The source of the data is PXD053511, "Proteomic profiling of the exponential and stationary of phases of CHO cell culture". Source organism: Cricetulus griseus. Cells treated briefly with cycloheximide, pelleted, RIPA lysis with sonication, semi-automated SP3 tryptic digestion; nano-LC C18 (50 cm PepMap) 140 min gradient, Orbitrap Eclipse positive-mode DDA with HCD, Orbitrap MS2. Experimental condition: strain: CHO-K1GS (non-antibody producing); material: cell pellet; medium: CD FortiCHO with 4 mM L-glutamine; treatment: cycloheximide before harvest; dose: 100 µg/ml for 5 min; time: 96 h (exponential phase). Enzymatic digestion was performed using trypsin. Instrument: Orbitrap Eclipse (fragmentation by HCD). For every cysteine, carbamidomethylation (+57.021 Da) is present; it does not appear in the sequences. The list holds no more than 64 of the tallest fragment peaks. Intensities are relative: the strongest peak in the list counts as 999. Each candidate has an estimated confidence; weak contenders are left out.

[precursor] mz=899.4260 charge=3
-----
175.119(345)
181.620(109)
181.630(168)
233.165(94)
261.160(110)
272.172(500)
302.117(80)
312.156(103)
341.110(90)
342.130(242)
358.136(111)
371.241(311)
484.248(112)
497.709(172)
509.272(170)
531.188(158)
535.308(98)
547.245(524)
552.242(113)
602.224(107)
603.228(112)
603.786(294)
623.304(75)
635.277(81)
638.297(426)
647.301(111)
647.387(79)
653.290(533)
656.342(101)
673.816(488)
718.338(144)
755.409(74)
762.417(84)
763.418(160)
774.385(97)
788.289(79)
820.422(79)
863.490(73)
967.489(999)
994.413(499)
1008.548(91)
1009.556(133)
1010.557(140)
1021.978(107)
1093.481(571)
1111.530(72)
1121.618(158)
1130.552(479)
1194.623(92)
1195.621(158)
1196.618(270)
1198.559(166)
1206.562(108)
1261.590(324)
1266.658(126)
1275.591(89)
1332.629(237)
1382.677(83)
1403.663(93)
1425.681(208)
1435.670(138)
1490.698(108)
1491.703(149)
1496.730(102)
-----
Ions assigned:
509.272: y4
656.342: y5 +F
755.409: y6 +V
967.489: y8 +PD
484.248: y8^2
1130.552: y9 +Y
1261.590: y10 +M
1332.629: y11 +A
1403.663: y12 +A
1490.698: y13 +S
552.242: b5
653.290: b6 +T
994.413: b9 +PED
497.709: b9^2
1093.481: b10 +V
547.245: b10^2
1206.562: b11 +L
603.786: b11^2
647.301: b12^2 +S
1435.670: b14 +AA
718.338: b14^2
1275.591: b23^2
635.277: b6-H2O
638.297: b12-H2O^2
673.816: b13-H2O^2
312.156: internal-PDV
342.130: internal-PED
1491.703: y13 iso1
Best hit: HGEEVTPEDVLSAAMYPDVFSQFK
Match confidence: very high, 99%
Other possibilities: none found
Modified residues: none
Calculated monoisotopic mass: 2695.2476 Da
Error: +3.2 ppm
Share of listed intensity explained: 60%
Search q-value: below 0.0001
Observed mass: 2695.256 Da